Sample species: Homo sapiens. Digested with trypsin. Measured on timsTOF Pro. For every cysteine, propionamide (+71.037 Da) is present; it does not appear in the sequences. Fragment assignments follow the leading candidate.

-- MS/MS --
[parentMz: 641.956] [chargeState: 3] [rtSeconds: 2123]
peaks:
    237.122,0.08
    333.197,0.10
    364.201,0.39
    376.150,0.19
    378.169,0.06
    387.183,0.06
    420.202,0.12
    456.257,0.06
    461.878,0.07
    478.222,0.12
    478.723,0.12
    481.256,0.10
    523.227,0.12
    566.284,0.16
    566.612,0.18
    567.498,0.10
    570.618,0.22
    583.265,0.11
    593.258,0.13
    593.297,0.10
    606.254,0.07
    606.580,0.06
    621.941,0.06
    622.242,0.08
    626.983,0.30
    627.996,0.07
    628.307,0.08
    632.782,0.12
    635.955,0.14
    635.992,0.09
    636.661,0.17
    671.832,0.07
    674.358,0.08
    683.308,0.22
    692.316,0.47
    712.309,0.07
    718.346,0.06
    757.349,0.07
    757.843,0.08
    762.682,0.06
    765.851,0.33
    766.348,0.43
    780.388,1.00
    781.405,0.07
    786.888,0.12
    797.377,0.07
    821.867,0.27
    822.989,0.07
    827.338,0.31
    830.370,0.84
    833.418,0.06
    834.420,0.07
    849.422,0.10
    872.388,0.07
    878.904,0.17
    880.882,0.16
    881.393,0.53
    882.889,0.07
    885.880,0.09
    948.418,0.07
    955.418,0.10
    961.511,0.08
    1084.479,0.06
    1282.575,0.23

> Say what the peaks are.
y3 +ACR = 420.202; y4 +Y = 583.265; y5 +E = 712.309; y6 +D = 827.338; y7++ +K = 478.222; y8 +E = 1084.479; y9++ +T = 593.258; y10 +P = 1282.575; y11++ +T = 692.316; y12++ +F = 765.851; y13++ +E = 830.370; y14++ +T = 880.882; y10-H2O++ = 632.782; y11-H2O++ = 683.308; y13-NH3++ = 821.867; y14-NH3++ = 872.388; b3-H2O = 376.150; b4-H2O = 523.227; a2 = 237.122; precursor-H2O+++ = 635.955; int. TEF = 378.169; y7++ M+1 = 478.723; y12++ M+1 = 766.348

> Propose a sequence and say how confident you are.
YTEFTPTEKDEYACR, high, 99%